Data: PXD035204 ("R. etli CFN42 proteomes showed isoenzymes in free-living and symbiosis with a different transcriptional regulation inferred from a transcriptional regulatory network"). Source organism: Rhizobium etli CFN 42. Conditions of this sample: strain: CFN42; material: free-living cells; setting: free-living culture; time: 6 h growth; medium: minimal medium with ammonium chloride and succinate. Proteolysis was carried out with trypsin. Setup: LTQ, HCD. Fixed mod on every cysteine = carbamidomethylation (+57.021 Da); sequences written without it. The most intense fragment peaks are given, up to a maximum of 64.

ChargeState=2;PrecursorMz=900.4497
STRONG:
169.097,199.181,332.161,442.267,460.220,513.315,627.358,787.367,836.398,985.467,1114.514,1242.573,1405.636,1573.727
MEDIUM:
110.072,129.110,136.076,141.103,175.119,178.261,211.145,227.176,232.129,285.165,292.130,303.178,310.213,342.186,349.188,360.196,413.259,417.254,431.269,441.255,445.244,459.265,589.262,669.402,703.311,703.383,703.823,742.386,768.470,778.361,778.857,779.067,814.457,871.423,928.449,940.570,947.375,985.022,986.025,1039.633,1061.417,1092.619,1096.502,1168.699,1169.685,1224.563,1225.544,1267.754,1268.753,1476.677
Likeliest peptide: IIPAYQEGGEDNPLGAR
Probability: 99%
Modifications: none; Elemental formula: C78H122N22O27; Monoisotopic mass: 1798.8850 Da; Error: -0.1 ppm; Source protein: Hypothetical conserved protein (RHE_CH00813, Q2KC12); Protein positions: 133-149; Organism: Rhizobium etli; Precursor neutral mass: 1798.885 Da; Termini: one end was not made by the enzyme
Assigned peaks: 787.37 is y15^2, 985.47 is y10, 1114.51 is y11, 1242.57 is y12, 169.10 is internal PA, 1405.64 is y13, 1573.73 is y15, 627.36 is y6, 332.16 is internal PAY, 199.18 is a2, 513.32 is y5, 460.22 is internal PAYQ, 175.12 is y1, 1225.54 is y12-NH3, 928.45 is y9, 589.26 is internal PAYQE, 303.18 is y3, 1476.68 is y14, 141.10 is internal PA-CO, 778.86 is y15-NH3^2, 136.08 is Imm-Y, 742.39 is y7, 292.13 is internal YQ, 227.18 is b2, 778.36 is y15-H2O^2, 871.42 is y8, 285.17 is y3-H2O, 211.15 is internal IP, 1096.50 is y11-H2O, 1224.56 is y12-H2O, 445.24 is internal IPAY